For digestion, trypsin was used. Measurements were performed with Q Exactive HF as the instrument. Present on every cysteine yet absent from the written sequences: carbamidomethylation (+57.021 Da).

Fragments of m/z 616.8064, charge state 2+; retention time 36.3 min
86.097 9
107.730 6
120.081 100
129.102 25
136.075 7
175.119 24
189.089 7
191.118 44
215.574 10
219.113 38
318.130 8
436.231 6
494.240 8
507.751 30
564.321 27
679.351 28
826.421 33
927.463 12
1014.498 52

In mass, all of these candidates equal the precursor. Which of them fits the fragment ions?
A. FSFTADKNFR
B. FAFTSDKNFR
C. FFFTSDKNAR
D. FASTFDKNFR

D; FASTFDKNFR. Match counts for b and y ions: 4 for A, 7 for B, 2 for C and 9 for D.

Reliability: 99%
Peak labels:
y1: 175.12
y3: 436.23
y4: 564.32
y5: 679.35
y6: 826.42
y7: 927.46
y8: 1014.50
y8^2: 507.75
b2: 219.11
a2: 191.12
immonium F: 120.08